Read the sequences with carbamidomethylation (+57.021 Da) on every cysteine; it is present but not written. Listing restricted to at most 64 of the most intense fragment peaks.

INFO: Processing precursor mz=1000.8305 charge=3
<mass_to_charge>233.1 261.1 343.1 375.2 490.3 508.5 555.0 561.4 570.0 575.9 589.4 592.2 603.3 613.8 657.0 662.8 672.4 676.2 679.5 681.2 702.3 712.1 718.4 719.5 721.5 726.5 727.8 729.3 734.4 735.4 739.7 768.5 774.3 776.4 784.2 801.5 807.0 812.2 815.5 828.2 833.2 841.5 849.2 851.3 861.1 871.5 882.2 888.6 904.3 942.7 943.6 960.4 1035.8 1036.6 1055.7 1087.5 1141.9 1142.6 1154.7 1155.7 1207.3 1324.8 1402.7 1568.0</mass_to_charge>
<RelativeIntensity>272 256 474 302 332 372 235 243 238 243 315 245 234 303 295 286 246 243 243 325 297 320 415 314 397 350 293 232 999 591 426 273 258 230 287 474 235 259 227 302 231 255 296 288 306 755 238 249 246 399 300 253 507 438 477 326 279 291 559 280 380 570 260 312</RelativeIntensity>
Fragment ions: 233.1 (a2); 261.1 (b2); 375.2 (b3); 490.3 (b4); 508.5 (y4); 561.4 (a5); 589.4 (b5); 718.4 (b6); 727.8 (y13++); 734.4 (y6); 735.4 (y6 13C); 784.2 (y14++); 815.5 (b7-NH3); 871.5 (y7); 942.7 (y8); 943.6 (y8 13C); 1035.8 (y18++); 1055.7 (y9); 1154.7 (y10); 1155.7 (y10 13C); 1324.8 (y12)
Peptide: FINDVENVENEMLEGIVLAHPEYVAR (prob. 99%)
Mods: none
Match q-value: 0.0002
Neutral mass: 2999.470 Da
Residues the ladder does not order: F1-I2, N7-V8, E9-M12, G15-I16, P21-E22, Y23-R26

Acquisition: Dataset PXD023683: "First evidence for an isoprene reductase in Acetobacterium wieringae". The sample: organism: enrichment culture (Acetobacterium wieringae and Comamonas sp.); material: cells; medium: H2/bicarbonate minimal medium; treatment: isoprene; time: 10 days. Digestion was done with trypsin. The instrument was Orbitrap Fusion Lumos, and the fragmentation method was HCD. Fragment masses are of low resolution, good to about 0.5 m/z.